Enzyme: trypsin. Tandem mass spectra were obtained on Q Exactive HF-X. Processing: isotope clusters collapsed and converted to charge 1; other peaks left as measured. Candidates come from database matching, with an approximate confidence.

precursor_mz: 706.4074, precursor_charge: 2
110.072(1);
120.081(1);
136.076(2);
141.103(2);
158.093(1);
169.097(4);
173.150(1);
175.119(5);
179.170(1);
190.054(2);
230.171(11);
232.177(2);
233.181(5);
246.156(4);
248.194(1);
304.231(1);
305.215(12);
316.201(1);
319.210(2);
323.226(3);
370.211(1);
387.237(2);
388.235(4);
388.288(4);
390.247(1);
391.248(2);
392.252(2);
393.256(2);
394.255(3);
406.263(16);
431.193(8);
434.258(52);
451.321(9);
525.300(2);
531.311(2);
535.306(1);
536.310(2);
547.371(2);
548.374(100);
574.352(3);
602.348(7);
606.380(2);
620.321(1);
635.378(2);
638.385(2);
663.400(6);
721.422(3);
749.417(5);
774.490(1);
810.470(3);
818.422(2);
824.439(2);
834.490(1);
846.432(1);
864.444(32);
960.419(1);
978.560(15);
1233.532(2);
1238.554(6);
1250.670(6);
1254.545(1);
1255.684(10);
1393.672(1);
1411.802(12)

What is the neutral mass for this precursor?
1410.800 Da; that is (m/z − 1.00728) times 2.

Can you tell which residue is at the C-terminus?
Lysine (K)

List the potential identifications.
  (tmtpro)-EPAFDPK(tmtpro) (0.99)

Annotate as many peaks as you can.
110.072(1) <n/a>;
120.081(1) <immonium F>;
136.076(2) <n/a>;
141.103(2) <PA-CO internal>;
158.093(1) <n/a>;
169.097(4) <PA internal>;
173.150(1) <n/a>;
175.119(5) <n/a>;
179.170(1) <n/a>;
190.054(2) <n/a>;
230.171(11) <n/a>;
232.177(2) <n/a>;
233.181(5) <n/a>;
246.156(4) <n/a>;
248.194(1) <n/a>;
304.231(1) <n/a>;
305.215(12) <tag ion>;
316.201(1) <n/a>;
319.210(2) <n/a>;
323.226(3) <n/a>;
370.211(1) <n/a>;
387.237(2) <n/a>;
388.235(4) <n/a>;
388.288(4) <n/a>;
390.247(1) <n/a>;
391.248(2) <n/a>;
392.252(2) <n/a>;
393.256(2) <n/a>;
394.255(3) <n/a>;
406.263(16) <a1>;
431.193(8) <PAFD internal>;
434.258(52) <b1>;
451.321(9) <y1>;
525.300(2) <n/a>;
531.311(2) <b2>;
535.306(1) <n/a>;
536.310(2) <n/a>;
547.371(2) <n/a>;
548.374(100) <y2>;
574.352(3) <a3>;
602.348(7) <b3>;
606.380(2) <n/a>;
620.321(1) <n/a>;
635.378(2) <n/a>;
638.385(2) <n/a>;
663.400(6) <y3>;
721.422(3) <a4>;
749.417(5) <b4>;
774.490(1) <n/a>;
810.470(3) <y4>;
818.422(2) <n/a>;
824.439(2) <n/a>;
834.490(1) <n/a>;
846.432(1) <b5-H2O>;
864.444(32) <b5>;
960.419(1) <n/a>;
978.560(15) <y6>;
1233.532(2) <n/a>;
1238.554(6) <n/a>;
1250.670(6) <n/a>;
1254.545(1) <n/a>;
1255.684(10) <n/a>;
1393.672(1) <n/a>;
1411.802(12) <precursor>

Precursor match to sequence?
Computed m/z 706.4075, giving -0.1 ppm error.

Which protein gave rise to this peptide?
Calglandulin (MYL4, A0A9F2NPL7), residues 32 to 38.